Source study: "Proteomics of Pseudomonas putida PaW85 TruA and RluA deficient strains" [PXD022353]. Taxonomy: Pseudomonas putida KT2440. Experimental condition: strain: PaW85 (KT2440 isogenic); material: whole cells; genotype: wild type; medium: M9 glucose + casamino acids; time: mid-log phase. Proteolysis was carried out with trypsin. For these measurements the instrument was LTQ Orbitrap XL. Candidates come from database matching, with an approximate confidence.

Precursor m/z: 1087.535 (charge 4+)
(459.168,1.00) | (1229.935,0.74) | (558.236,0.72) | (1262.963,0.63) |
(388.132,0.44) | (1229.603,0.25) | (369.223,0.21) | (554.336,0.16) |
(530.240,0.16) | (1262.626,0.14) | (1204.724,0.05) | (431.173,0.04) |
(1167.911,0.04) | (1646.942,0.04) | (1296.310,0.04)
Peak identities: b4 459.168, b5 558.236, b3 388.132, y3 369.223, y5 554.336, a5 530.240, a4 431.173
Ranked matches:
#1 C(+39.99)PFAVVGEATEEPQLTVTDSHFGNTPVDM(+15.99)PLEVLLGKPPR, tentative
Neutral mass: 4346.111 Da